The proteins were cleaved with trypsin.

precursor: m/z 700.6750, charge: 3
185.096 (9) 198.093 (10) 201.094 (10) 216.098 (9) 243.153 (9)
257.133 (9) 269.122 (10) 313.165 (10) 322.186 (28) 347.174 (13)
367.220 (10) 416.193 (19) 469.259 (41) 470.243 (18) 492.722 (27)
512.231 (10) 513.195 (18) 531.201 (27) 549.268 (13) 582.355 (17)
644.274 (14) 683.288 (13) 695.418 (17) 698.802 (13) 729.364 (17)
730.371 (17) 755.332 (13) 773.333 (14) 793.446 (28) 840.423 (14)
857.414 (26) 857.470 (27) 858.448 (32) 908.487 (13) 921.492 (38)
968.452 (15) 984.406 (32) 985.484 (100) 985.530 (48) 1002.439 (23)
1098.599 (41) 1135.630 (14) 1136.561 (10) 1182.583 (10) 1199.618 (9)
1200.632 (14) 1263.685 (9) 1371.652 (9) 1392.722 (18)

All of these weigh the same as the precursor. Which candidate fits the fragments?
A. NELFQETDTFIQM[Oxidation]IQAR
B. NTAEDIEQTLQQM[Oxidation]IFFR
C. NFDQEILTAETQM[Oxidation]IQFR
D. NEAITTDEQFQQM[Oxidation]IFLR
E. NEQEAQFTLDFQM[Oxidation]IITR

B
b and y ions matched to peaks: 0 for A, 10 for B, 2 for C, 1 for D and 0 for E.

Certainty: confident, 99%
Assignments: 216.098 (b2); 269.122 (b3-H2O); 322.186 (y2); 469.259 (y3); 513.195 (b5-H2O); 531.201 (b5); 729.364 (y5); 755.332 (b7-H2O); 773.333 (b7); 840.423 (y6-NH3); 921.492 (y7-CH4SO); 968.452 (y7-NH3); 985.484 (y7); 1002.439 (b9); 1135.630 (y9-CH4SO); 1182.583 (y9-NH3); 1199.618 (y9); 1263.685 (y10-CH4SO); 1371.652 (b12); 1392.722 (y11-CH4SO)